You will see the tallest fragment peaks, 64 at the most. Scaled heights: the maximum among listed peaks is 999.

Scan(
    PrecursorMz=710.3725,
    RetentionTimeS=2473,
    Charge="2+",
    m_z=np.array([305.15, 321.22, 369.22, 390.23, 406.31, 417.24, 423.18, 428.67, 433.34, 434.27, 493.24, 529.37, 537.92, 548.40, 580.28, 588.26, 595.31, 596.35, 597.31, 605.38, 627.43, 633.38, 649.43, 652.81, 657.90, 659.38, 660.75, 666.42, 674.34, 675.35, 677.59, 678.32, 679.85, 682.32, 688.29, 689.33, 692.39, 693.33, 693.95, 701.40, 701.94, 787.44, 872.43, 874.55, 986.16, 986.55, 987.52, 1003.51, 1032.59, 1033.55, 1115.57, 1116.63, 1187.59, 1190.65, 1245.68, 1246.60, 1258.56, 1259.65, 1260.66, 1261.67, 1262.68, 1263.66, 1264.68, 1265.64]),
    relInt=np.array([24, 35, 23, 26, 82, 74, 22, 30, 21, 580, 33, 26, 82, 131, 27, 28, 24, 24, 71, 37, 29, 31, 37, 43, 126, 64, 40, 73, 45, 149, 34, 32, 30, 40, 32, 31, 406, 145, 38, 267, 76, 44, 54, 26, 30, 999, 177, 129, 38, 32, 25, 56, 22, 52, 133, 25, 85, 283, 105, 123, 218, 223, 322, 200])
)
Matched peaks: y(3) at 417.24, y(5) at 633.38, y(9) at 986.55, b(1) at 434.27, b(3) at 588.26, b(4) at 659.38, b(5) at 787.44, b(6) at 874.55, b(7) at 1003.51, b(8) at 1116.63, b(9) at 1245.68, y(4)-NH3 at 529.37, y(8)-NH3 at 872.43, a(1) at 406.31, precursor-H2O++ at 701.40, y(9) isotope at 987.52, b(9) isotope at 1246.60
Match: (+304.21)-EPGAQSEIER
Probability correct: 0.99
Calculated monoisotopic mass: 1418.7326 Da
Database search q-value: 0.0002
From protein: Uncharacterized protein (KY5_0425, A0A291Q1P0)
Residues: 74-83
Taxon: Streptomyces formicae
Measured neutral mass: 1418.730 Da
Order taken from the database: P2-G3

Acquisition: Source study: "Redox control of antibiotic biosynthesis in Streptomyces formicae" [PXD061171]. The sample material stems from Streptomyces formicae. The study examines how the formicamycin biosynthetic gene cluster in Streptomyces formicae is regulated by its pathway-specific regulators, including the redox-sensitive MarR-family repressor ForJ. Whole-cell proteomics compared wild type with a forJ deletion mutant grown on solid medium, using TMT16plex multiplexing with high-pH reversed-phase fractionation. Sample conditions: material: whole-cell biomass; medium: SFM agar; time: 5 days growth. The digestion used trypsin. The mass spectrometer used was Orbitrap Eclipse, with CID as the fragmentation method. Fragments were measured at unit resolution, so match them within 0.5 m/z.